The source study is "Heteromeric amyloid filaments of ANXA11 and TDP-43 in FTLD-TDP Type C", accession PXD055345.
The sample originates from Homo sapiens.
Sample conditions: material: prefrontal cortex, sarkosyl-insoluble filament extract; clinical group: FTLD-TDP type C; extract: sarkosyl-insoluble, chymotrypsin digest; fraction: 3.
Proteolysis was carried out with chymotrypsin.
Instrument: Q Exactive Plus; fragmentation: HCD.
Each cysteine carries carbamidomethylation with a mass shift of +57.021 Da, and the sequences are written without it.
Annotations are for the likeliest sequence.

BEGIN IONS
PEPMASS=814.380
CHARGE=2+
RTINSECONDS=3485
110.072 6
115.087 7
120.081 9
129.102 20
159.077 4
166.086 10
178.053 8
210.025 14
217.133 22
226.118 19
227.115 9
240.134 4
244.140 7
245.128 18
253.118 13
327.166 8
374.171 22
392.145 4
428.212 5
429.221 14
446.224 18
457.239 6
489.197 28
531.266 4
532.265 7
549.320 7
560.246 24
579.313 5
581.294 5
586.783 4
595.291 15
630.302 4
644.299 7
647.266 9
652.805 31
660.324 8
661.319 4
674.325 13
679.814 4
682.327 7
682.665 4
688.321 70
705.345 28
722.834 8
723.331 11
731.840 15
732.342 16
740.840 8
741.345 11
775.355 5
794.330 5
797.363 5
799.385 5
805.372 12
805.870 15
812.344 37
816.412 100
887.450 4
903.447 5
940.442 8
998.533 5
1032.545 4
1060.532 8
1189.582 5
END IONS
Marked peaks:
mz,ion
166.086,y1 +F
253.118,y2 +S
812.344,y7
940.442,y8 +K
244.140,b2 +SR
429.221,b4 +GQ
688.321,b6 +MQ
816.412,b7 +K
457.239,b8++ +P
1060.532,b9 +F
1189.582,b10 +E
595.291,b10++
652.805,b11++ +D
731.840,b13++ +AS
794.330,y7-H2O
227.115,b2-NH3
799.385,b7-NH3
586.783,b10-NH3++
679.814,b12-NH3++
722.834,b13-H2O++
723.331,b13-NH3++
660.324,a6
1032.545,a9
805.372,precursor-H2O++
805.870,precursor-NH3++
159.077,int AS
217.133,int PF-CO
245.128,int PF
374.171,int PFE
392.145,int FED
489.197,int PFED
647.266,int PFEDAS
120.081,imm F
732.342,b13++ M+1
Rank 1: SRGQMQKPFEDASF 0.99
Theoretical neutral mass: 1626.7460 Da
Share of listed intensity explained: 67%
Bond coverage: 10 of 13
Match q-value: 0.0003
Protein: Peptidyl-prolyl cis-trans isomerase NIMA-interacting 1 (PIN1, Q13526)
Measured neutral mass: 1626.745 Da
Stretches of unproven order: S1-R2, G3-Q4, M5-Q6